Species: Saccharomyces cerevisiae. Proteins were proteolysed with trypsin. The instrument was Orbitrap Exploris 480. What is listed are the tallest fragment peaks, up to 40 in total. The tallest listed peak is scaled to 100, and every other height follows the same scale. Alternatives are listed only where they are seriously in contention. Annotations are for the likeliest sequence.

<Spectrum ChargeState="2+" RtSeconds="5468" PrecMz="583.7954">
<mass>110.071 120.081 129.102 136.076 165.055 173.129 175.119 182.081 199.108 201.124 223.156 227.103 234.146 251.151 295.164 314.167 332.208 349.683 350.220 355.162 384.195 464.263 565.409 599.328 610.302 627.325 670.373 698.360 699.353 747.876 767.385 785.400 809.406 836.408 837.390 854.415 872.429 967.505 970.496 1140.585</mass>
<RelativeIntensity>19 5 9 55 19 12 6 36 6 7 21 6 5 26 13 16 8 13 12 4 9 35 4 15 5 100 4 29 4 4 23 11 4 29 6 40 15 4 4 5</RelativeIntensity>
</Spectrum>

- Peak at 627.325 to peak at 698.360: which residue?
  Difference 71.035, in line with alanine (A) (residue mass 71.037).

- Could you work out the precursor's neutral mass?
  The calculation (m/z − 1.00728) × 2 returns 1165.576 Da.

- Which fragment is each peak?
  110.07 Imm-H | 136.08 Imm-Y | 173.13 int. SL-CO | 182.08 y1 | 201.12 int. SL | 223.16 a2 | 251.15 b2 | 295.16 y2 | 314.17 b5++ | 332.21 b3-H2O | 349.68 b6++ | 350.22 b3 | 384.20 b7-H2O++ | 464.26 b4 | 599.33 a5 | 610.30 b5-NH3 | 627.33 b5 | 670.37 a6 | 698.36 b6 | 767.39 b7-H2O | 785.40 b7 | 854.42 b8-H2O | 872.43 b8 | 967.51 b9-H2O

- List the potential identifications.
  HIVNYASSLY (99%)